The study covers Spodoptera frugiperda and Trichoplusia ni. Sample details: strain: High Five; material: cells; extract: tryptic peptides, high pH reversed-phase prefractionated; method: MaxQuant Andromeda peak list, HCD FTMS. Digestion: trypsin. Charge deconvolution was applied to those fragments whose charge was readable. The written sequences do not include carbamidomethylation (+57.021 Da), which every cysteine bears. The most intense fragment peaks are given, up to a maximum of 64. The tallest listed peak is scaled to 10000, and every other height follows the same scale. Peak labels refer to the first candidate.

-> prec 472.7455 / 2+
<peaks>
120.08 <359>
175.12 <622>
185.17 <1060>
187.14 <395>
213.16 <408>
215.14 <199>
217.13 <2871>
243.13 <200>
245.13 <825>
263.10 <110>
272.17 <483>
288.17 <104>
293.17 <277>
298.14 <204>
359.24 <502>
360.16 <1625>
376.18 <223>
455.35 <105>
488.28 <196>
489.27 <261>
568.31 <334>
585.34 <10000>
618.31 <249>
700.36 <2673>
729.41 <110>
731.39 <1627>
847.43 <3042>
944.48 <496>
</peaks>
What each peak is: 175.12 y1; 359.24 y3; 488.28 y4; 585.34 y5; 293.17 y5^2+; 700.36 y6; 847.43 y7; 245.13 b2; 360.16 b3; 568.31 y5-NH3; 217.13 a2; 944.48 precursor; 263.10 int. FD; 298.14 int. PEA; 120.08 immonium F
Candidate peptides: {"PFDPEAIR": "very strong"}
Formula: C43H65N11O13
Monoisotopic mass: 943.4763 Da
Error: +0.1 ppm
Explained intensity: 82%
Neutral mass: 943.476 Da